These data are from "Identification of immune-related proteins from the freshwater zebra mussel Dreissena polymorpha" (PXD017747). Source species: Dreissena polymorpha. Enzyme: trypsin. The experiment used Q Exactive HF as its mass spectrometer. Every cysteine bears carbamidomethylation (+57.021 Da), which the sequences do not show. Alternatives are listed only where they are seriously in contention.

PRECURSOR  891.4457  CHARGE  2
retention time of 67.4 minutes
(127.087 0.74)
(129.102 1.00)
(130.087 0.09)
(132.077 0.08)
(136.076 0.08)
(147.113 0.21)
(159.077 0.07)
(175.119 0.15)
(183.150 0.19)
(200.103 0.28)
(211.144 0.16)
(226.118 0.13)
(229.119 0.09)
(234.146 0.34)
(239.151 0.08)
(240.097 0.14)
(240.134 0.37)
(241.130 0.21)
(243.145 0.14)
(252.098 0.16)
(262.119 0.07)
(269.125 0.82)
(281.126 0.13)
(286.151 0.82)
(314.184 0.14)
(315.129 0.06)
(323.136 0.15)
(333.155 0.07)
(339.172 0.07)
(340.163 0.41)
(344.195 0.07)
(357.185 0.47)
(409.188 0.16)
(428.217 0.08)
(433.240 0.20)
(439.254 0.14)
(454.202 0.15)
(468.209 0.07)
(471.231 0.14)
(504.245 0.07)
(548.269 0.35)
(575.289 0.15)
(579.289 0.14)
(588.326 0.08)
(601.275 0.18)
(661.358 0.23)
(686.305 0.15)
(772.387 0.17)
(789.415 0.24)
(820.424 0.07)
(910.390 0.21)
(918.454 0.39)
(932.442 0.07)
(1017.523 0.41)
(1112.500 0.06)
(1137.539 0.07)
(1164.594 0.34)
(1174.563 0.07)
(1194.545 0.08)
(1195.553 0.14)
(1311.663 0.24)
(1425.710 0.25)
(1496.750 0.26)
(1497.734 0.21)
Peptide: NK(+43.01)ANFFVEQIDAQKS
Probability: 0.90
Alternative assignments: none
Mods: carbamylation on K2 | Formula: C78H120N22O26 | Monoisotopic mass: 1780.8744 Da | Error: +1.4 ppm | Matched intensity: 56% | Protein: EF-hand domain-containing protein (DPMN_123039, A0A9D4GTP7) | Residues: 187-201 | Taxon: Dreissena polymorpha
Fragment annotation:
ion	m/z
int. AQ	200.103
int. VE	229.119
y2	234.146
int. K(+43.01)A	243.145
int. NF	262.119
b2-NH3	269.125
b2	286.151
int. DAQ	315.129
int. ANF	333.155
b3-H2O	339.172
b3-NH3	340.163
y3-H2O	344.195
b3	357.185
int. NFF	409.188
int. QIDA	428.217
y4	433.240
b4-NH3	454.202
b4	471.231
int. FVEQ	504.245
y5	548.269
b5-NH3	601.275
y6	661.358
y7-NH3	772.387
y7	789.415
y8	918.454
y9	1017.523
y10	1164.594
y11	1311.663
y12	1425.710
y13	1496.750